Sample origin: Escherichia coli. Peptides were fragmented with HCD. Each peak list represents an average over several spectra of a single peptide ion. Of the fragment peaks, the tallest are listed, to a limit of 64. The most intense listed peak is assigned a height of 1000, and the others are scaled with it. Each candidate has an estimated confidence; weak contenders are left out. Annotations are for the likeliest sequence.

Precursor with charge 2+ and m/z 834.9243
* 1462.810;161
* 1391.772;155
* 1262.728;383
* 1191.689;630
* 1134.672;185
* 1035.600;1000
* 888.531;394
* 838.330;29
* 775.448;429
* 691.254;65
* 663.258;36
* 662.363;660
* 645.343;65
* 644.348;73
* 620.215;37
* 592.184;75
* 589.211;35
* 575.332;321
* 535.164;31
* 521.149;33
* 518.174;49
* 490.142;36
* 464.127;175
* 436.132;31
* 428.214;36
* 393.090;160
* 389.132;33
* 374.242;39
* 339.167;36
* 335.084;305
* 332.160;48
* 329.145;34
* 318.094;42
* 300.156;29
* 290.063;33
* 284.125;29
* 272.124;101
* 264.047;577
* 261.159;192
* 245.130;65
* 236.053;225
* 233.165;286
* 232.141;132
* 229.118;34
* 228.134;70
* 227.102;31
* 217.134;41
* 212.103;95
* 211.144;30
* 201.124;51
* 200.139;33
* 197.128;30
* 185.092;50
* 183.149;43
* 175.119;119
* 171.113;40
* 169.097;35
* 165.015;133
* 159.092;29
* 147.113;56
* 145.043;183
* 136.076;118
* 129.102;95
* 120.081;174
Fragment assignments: 175.119 y1 +R; 232.141 y2 +G; 575.332 y5 +PFV; 662.363 y6 +S; 775.448 y7 +I; 888.531 y8 +L; 1035.600 y9 +F; 1134.672 y10 +V; 1191.689 y11 +G; 1262.728 y12 +A; 1391.772 y13 +E; 1462.810 y14 +A; 644.348 y6-H2O; 645.343 y6-NH3; 185.092 internal SP; 201.124 internal IS; 217.134 internal PF-CO; 228.134 internal AGV; 233.165 internal FL-CO; 245.130 internal PF; 261.159 internal FL; 272.124 internal AEA; 329.145 internal AEAG; 332.160 internal SPF; 374.242 internal FLI; 120.081 imm. F
Top candidate: AC[+31.9898]AEAGVFLISPFVGR
Reliability: firm, 99%
PTMs: dioxidation on C2
Monoisotopic mass: 1667.8341 Da
Explained intensity: 65%
Bonds covered: 12 of 15
Residues the ladder does not order: A1-C2, P12-V14